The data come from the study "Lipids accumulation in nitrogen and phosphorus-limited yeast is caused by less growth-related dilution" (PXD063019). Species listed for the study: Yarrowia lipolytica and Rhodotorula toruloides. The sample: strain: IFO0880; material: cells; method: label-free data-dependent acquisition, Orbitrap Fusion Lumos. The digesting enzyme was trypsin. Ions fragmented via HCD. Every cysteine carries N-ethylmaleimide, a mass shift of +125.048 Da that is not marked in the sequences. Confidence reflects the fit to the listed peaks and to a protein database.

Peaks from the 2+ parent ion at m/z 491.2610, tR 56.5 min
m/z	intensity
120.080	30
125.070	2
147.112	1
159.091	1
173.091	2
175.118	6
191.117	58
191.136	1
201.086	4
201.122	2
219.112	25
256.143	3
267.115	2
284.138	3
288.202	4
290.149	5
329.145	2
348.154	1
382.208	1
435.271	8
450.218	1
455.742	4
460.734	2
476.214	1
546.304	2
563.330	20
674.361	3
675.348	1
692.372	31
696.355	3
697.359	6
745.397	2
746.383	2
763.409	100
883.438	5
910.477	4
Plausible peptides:
  AFAEQFLR [very strong]
Chemical formula: C46H68N12O12; Error: -0.5 ppm; Intensity explained: 91%; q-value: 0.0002
Ion assignments: 763.409 (y6), 191.117 (a2), 692.372 (y5), 120.080 (imm(F)), 219.112 (b2), 563.330 (y4), 435.271 (y3), 175.118 (y1), 290.149 (b3), 910.477 (y7), 455.742 (y7^2), 201.086 (internal-AE), 288.202 (y2), 674.361 (y5-H2O), 745.397 (y6-H2O), 746.383 (y6-NH3), 173.091 (internal-AE-CO), 546.304 (y4-NH3), 329.145 (internal-AEQ), 382.208 (y6^2), 675.348 (y5-NH3), 476.214 (internal-FAEQ), 348.154 (internal-FAE)